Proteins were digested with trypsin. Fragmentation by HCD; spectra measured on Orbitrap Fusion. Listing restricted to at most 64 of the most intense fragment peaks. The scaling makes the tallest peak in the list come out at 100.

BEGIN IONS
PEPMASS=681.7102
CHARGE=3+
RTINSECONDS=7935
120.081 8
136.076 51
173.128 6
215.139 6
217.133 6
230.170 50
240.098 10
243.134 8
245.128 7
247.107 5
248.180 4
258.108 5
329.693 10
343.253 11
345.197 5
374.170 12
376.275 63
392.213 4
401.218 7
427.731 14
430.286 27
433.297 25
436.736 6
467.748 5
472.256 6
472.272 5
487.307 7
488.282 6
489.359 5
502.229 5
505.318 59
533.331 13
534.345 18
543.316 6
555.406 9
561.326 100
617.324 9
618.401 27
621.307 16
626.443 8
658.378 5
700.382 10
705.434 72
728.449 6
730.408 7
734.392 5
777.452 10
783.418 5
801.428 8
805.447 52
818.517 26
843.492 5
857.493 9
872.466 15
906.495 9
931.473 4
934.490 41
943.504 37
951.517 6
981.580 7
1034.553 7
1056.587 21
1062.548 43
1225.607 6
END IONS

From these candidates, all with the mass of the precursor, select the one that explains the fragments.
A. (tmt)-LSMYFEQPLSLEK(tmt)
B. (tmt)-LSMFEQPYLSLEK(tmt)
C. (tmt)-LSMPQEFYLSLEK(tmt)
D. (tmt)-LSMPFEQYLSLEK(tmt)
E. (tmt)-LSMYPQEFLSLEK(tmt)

D
The counts of b and y ions that match are 9 for A, 11 for B, 12 for C, 14 for D and 9 for E.

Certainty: secure, 99%
Assigned peaks: 120.081 (imm(F)) | 136.076 (imm(Y)) | 215.139 (internal-LE-CO) | 217.133 (internal-PF-CO) | 230.170 (intact tag) | 240.098 (internal-EQ-H2O) | 243.134 (internal-LE) | 245.128 (internal-PF) | 258.108 (internal-EQ) | 343.253 (b1) | 374.170 (internal-PFE) | 376.275 (y1) | 430.286 (b2) | 487.307 (y2-H2O) | 502.229 (internal-PFEQ) | 505.318 (y2) | 533.331 (a3) | 543.316 (b3-H2O) | 561.326 (b3) | 618.401 (y3) | 658.378 (b4) | 705.434 (y4) | 777.452 (a5) | 805.447 (b5) | 818.517 (y5) | 906.495 (a6) | 934.490 (b6) | 981.580 (y6) | 1034.553 (a7) | 1062.548 (b7) | 1225.607 (b8)